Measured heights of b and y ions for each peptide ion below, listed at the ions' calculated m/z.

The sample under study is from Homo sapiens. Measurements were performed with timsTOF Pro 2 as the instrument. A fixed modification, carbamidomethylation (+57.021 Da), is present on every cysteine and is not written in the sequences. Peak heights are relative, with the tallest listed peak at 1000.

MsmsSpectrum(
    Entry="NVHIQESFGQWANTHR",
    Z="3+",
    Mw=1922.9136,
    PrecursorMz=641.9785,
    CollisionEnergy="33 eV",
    mz=np.array([299.656,312.178,351.178,392.696,413.226,464.262,478.235,485.236,506.746,527.268,558.770,570.775,592.320,598.306,602.286,666.808,721.363,730.837,756.355,784.385,787.379,808.395,855.908,912.443,955.463,969.465,1012.485,1116.533,1140.543]),
    rel=np.array([263,147,158,179,186,214,105,189,154,456,193,189,88,1000,239,147,84,277,42,467,95,446,151,77,35,42,70,91,35]),
    label=["y5²⁺","y2","b3","y6²⁺","y3","b4","b8²⁺","y8²⁺","b9²⁺","y4","y9²⁺","b10²⁺","b5","y5","y10²⁺","y11²⁺","b6","y12²⁺","b13²⁺","y6","y13²⁺","b7","y14²⁺","y7","b8","y8","b9","y9","b10"]
)

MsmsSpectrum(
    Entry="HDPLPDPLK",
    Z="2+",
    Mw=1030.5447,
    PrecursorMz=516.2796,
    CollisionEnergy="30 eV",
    mz=np.array([253.093,260.197,350.146,357.250,463.230,472.277,569.329,675.310,682.413,779.466,885.446,894.493]),
    rel=np.array([829,253,315,548,260,158,390,438,294,1000,329,260]),
    label=["b2","y2","b3","y3","b4","y4","y5","b6","y6","y7","b8","y8"]
)

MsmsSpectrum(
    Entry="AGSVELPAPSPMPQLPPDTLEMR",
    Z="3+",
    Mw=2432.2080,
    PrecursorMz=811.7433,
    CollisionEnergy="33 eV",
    mz=np.array([216.098,444.209,479.737,536.279,548.286,557.293,648.834,649.334,654.346,725.383,762.881,806.397,854.923,861.413,890.442,909.468,938.968,958.466,995.510,1071.550,1137.561]),
    rel=np.array([554,351,1000,784,162,648,554,676,554,500,622,149,676,284,297,541,527,824,595,662,338]),
    label=["b3","b5","y8²⁺","y9²⁺","y4","b6","y11²⁺","y5","b7","b8","y13²⁺","y14²⁺","y15²⁺","y7","y16²⁺","b10","y17²⁺","y8","y18²⁺","y9","b12"]
)

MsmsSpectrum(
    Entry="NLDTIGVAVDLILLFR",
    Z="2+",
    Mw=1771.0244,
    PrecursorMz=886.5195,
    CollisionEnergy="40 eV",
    mz=np.array([228.134,322.187,343.161,435.271,444.209,548.355,557.293,614.314,661.440,713.383,774.524,784.420,889.551,988.619,998.515,1059.656,1215.746,1429.878]),
    rel=np.array([387,823,758,177,1000,452,807,758,726,403,339,194,161,452,387,210,484,452]),
    label=["b2","y2","b3","y3","b4","y4","b5","b6","y5","b7","y6","b8","y7","y8","b10","y9","y11","y13"]
)

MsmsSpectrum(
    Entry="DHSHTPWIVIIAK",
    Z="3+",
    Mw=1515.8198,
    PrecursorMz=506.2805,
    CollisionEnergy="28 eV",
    mz=np.array([218.150,253.093,289.620,331.234,338.146,340.125,421.779,431.186,444.318,470.305,477.184,487.728,520.829,537.262,543.386,578.232,656.471,675.284,842.550,861.364,939.603,974.448,1073.516]),
    rel=np.array([293,496,203,374,187,390,219,415,1000,528,309,480,455,309,821,837,455,244,228,626,81,98,268]),
    label=["y2","b2","b5²⁺","y3","b6²⁺","b3","y7²⁺","b7²⁺","y4","y8²⁺","b4","b8²⁺","y9²⁺","b9²⁺","y5","b5","y6","b6","y7","b7","y8","b8","b9"]
)

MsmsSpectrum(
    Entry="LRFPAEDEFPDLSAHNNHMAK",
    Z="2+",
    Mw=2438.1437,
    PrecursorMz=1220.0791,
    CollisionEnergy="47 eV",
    mz=np.array([417.261,486.249,585.351,600.292,714.335,714.393,829.420,851.394,922.431,958.463,1317.611]),
    rel=np.array([244,1000,489,467,467,956,244,933,467,222,222]),
    label=["b3","y4","b5","y5","y6","b6","b7","y7","y8","b8","b11"]
)

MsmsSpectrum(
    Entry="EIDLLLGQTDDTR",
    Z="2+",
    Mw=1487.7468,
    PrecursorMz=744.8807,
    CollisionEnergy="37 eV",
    mz=np.array([243.134,276.167,358.161,391.194,471.245,506.221,584.329,607.268,697.413,735.327,754.435,792.348,882.493,905.432,983.541,1018.516,1131.600,1246.627]),
    rel=np.array([73,114,316,65,530,42,341,96,142,172,46,1000,42,531,8,158,36,49]),
    label=["b2","y2","b3","y3","b4","y4","b5","y5","b6","y6","b7","y7","b8","y8","b9","y9","y10","y11"]
)

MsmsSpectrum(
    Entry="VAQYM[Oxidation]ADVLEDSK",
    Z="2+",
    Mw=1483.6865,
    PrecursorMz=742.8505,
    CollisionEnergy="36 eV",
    mz=np.array([234.145,299.171,349.172,478.214,591.298,609.270,690.367,795.334,805.394,876.431,1007.487,1023.466]),
    rel=np.array([781,1000,703,406,828,406,594,375,156,656,406,703]),
    label=["y2","b3","y3","y4","y5","b5","y6","b7","y7","y8","b9","y9"]
)